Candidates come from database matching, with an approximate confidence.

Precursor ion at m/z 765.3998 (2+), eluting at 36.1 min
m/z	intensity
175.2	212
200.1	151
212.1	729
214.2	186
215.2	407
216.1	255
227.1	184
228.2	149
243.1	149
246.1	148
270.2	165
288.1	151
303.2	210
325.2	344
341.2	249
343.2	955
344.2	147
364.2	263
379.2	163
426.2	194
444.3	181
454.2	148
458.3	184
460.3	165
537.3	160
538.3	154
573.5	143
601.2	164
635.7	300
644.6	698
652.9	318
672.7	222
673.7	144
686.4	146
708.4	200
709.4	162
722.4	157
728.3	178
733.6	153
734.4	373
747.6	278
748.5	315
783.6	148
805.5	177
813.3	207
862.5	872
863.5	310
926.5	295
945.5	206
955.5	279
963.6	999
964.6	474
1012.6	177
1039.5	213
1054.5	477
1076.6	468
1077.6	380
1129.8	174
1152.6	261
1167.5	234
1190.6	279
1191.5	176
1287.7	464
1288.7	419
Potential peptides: {"EIPNLTGAYLDPAR": "confident, 99%"}
Mods: none
Molecular formula: C68H108N18O22
Mass error: -2.3 ppm
Bond coverage: 11 of 13
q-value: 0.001
Neutral mass: 1528.785 Da
Order not fixed by the main ion series: E1-I2, Y9-L10
Explained peaks: {"y1": 175.2, "y2": 246.1, "y3": 343.2, "y4": 458.3, "y6": 734.4, "y7": 805.5, "y8": 862.5, "y9": 963.6, "y10": 1076.6, "y11": 1190.6, "y12": 1287.7, "y12++": 644.6, "b2": 243.1, "b4": 454.2, "y3-H2O": 325.2, "y9-H2O": 945.5, "b7-NH3": 708.4, "a2": 215.2, "a4": 426.2, "y8 13C": 863.5, "y9 13C": 964.6, "y10 13C": 1077.6, "y11 13C": 1191.5, "y12 13C": 1288.7}

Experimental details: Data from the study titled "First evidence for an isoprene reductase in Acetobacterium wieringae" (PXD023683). Sample details: organism: enrichment culture (Acetobacterium wieringae and Comamonas sp.); material: cells; medium: H2/bicarbonate minimal medium; treatment: no isoprene; time: 10 days. The proteins were cleaved with trypsin. These are HCD spectra acquired on Orbitrap Fusion Lumos. Expect fragment mass errors of up to 0.5 m/z.